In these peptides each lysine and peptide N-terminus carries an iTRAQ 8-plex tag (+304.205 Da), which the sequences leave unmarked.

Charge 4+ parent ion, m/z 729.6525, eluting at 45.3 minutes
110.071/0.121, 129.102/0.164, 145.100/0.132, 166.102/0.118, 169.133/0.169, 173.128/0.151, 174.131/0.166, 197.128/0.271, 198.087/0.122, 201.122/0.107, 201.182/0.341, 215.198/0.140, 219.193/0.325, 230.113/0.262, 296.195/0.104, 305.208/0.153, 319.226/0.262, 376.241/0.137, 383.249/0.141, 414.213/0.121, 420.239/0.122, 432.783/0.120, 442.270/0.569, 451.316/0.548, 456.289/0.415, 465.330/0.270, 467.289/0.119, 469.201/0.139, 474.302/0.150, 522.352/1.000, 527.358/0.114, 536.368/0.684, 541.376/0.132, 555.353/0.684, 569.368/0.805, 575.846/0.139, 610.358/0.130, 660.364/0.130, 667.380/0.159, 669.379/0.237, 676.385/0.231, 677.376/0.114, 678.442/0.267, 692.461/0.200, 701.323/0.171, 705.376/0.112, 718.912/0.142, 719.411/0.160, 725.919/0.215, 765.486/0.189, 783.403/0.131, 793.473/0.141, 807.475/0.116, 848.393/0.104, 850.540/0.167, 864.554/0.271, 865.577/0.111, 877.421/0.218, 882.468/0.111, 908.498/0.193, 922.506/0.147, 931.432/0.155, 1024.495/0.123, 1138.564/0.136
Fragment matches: nothing assigned
Call: no peptide assigned
Neutral mass: 2914.581 Da

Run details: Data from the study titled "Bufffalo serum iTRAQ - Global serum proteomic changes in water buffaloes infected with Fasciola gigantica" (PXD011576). Sampled organism(s): Bos taurus. Recorded for this sample: material: serum; extract: abundant protein depletion (ProteoMiner), tryptic peptides. The proteins had been digested by trypsin. Instrument: LTQ Orbitrap (fragmentation by HCD).